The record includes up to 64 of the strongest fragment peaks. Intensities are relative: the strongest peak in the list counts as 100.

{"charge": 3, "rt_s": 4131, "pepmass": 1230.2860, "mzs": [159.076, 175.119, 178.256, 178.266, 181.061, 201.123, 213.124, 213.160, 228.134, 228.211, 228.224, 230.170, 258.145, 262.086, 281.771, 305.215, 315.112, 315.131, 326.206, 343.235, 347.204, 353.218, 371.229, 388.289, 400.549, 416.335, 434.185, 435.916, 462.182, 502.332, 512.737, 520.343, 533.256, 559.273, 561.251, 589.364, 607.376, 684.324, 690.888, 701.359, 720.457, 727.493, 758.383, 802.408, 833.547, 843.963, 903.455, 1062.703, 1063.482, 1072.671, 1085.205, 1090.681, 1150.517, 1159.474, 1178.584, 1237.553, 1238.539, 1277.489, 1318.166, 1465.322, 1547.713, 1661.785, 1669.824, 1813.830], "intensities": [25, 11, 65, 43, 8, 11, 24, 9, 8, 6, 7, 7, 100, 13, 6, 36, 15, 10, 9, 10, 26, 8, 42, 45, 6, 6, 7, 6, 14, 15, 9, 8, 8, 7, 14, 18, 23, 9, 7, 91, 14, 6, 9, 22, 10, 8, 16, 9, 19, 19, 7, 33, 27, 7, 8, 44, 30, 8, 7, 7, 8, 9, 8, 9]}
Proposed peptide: SAVLISSK[+304.2071]PGC[+57.0215]FVAGADINM[+15.9949]LSSC[+57.0215]TTPQEATR (50%) or SAVLISSK[+304.2071]P[+15.9949]GC[+57.0215]FVAGADINMLSSC[+57.0215]TTPQEATR (40%)
Too few site-determining ions to place the modification firmly.
Protein match: Trifunctional enzyme subunit alpha, mitochondrial (Hadha, Q8BMS1); Location: 87-118; Species: Mus musculus; Observed mass: 3687.836 Da
Matched peaks for the first candidate: 175.119 y1; 347.204 y3; 701.359 y6; 802.408 y7; 903.455 y8; 1063.482 y9; 1150.517 y10; 1237.553 y11; 159.076 b2; 258.145 b3; 371.229 b4; 1090.681 b8; 1547.713 y14-64; 353.218 b4-18; 1072.671 b8-18; 343.235 a4; 201.123 int IS; 213.160 int VL; 228.134 int IN; 262.086 int NM[+15.9949]; 315.112 int PGC[+57.0215]; 315.131 int AGAD; 462.182 int PGC[+57.0215]F; 502.332 int SK[+304.2071]-18; 520.343 int SK[+304.2071]; 561.251 int PGC[+57.0215]FV; 589.364 int SSK[+304.2071]-18; 607.376 int SSK[+304.2071]; 720.457 int ISSK[+304.2071]; 305.215 whole tag

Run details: Organism of origin: Mus musculus. Experimental condition: material: heart. enzyme=trypsin. MS/MS on Orbitrap Fusion Lumos, fragmentation by HCD.